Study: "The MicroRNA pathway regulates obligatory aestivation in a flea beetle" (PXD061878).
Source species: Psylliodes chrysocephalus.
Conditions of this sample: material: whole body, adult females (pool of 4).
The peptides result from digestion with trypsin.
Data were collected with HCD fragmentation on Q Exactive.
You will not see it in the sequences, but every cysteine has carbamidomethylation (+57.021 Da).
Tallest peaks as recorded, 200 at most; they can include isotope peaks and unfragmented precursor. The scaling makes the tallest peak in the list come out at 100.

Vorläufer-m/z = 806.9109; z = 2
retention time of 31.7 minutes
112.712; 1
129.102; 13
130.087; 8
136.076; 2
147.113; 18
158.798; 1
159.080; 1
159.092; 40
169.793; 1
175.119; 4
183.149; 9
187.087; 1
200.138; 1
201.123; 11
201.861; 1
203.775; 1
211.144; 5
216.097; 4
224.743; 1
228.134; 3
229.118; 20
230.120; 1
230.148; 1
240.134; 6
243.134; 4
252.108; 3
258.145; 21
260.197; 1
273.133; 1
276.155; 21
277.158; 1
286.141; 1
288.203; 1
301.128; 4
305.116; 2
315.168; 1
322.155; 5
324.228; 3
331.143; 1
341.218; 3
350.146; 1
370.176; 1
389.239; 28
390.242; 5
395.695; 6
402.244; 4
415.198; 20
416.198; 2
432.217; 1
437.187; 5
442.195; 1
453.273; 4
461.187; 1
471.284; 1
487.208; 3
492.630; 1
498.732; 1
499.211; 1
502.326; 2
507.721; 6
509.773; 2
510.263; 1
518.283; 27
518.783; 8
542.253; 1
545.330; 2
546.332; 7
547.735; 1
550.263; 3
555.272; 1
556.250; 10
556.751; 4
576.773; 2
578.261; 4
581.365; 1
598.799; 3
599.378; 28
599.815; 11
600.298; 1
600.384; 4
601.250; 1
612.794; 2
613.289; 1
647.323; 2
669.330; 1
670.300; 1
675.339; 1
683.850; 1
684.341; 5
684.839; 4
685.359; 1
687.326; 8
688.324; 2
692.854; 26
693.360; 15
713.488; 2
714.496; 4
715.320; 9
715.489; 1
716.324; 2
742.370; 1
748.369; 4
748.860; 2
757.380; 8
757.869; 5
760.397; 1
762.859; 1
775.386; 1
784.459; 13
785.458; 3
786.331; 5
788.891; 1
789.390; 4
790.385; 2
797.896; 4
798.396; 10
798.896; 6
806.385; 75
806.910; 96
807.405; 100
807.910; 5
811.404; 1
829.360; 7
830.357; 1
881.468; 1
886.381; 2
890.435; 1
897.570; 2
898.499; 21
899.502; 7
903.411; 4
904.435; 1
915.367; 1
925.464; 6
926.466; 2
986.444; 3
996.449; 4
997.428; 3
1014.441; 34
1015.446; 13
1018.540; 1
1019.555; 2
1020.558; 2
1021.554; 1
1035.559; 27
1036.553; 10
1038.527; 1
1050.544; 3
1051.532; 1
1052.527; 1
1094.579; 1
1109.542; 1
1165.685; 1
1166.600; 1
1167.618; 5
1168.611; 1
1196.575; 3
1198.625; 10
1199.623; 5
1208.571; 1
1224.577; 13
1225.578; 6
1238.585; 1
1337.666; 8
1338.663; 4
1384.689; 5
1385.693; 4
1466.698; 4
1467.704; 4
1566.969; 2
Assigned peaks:
807.405  precursor 2+ isotope
806.910  precursor 2+
159.092  W immonium
1014.441  b8
599.378  y5
389.239  y3
1035.559  y9
518.283  y9 2+
692.854  y11 2+
898.499  y8
258.145  y2-H2O
276.155  y2
415.198  b3
229.118  b2
147.113  y1
693.360  y11 2+ isotope
129.102  y1-H2O
1015.446  b8 isotope
784.459  y7
1224.577  b10
201.123  a2
599.815  y10 2+
798.396  precursor-NH3 2+
1198.625  y10
556.250  b9 2+
715.320  b5
183.149  PI-CO internal
518.783  y9 2+ isotope
757.380  y12 2+
687.326  a5
130.087  y1-NH3
1337.666  b11
899.502  y8 isotope
829.360  b6
507.721  b8 2+
1225.578  b10 isotope
798.896  precursor-NH3 2+ isotope
684.341  y11-NH3 2+
807.910  precursor 2+ 2nd isotope
437.187  HNGQ internal
1199.623  y10 isotope
211.144  PI internal
1384.689  y11
390.242  y3 isotope
1338.663  b11 isotope
1466.698  b12
243.134  LE internal
748.369  y12-H2O 2+
453.273  PILE internal
301.128  YH internal
684.839  y11-NH3 2+ isotope
578.261  b4
600.384  y5 isotope
1385.693  y11 isotope
1467.704  b12 isotope
797.896  precursor-H2O 2+
556.751  b9 2+ isotope
550.263  a4
324.228  PIL internal
785.458  y7 isotope
252.108  HN internal
487.208  WYH internal
997.428  b8-NH3
986.444  a8
748.860  y12-NH3 2+
886.381  b7
612.794  b10 2+
136.076  Y immonium
509.773  y9-NH3 2+
502.326  y4
416.198  b3 isotope
688.324  a5 isotope
716.324  b5 isotope
499.211  b8-NH3 2+
1018.540  y9-NH3
683.850  y11-H2O 2+
669.330  b11 2+
273.133  YH-CO internal
601.250  WYHN internal
277.158  y2 isotope
881.468  y8-NH3
830.357  b6 isotope
547.735  b9-NH3 2+
581.365  y5-H2O
230.120  b2 isotope
What it could be:
- VEWYHNGQPILEK	almost certain, 99%
Mods: none
Chemical formula: C75H109N19O21
Calculated mass: 1611.8045 Da
Bond coverage: 12 of 12
From protein: Titin (PSYICH_LOCUS13344, A0A9P0D1M7)
Taxon: Psylliodes chrysocephalus